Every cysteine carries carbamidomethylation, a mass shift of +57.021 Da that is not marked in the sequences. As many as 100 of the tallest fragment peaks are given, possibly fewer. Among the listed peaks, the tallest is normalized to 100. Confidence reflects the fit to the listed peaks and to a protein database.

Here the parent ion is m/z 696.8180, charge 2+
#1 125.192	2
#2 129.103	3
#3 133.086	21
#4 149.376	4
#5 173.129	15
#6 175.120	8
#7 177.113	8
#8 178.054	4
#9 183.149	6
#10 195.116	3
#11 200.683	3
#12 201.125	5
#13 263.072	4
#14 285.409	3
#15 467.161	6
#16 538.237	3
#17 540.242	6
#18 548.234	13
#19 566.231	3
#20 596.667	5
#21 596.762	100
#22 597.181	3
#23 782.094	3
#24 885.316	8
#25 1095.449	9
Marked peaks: 175.120 y1; 540.242 y4; 885.316 y7; 1095.449 y9; 548.234 y9++; 596.762 y10++; 201.125 b2; 173.129 a2
Leading candidate: TVPPIDDDSYDR, 0.90
Modifications: none
Molecular formula: C59H89N15O24
Mass error: +0.7 ppm
Intensity explained: 66%
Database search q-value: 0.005
Source protein: Coatomer subunit beta (AXG93_369s1130, A0A176VSJ2)
Protein positions: 612-623
Species: Marchantia polymorpha
Measured neutral mass: 1391.621 Da

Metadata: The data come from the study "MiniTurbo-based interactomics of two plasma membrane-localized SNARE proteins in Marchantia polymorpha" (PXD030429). The sample originates from Marchantia polymorpha. The peptides come from proteins digested with trypsin. MS/MS on Q Exactive, fragmentation by HCD.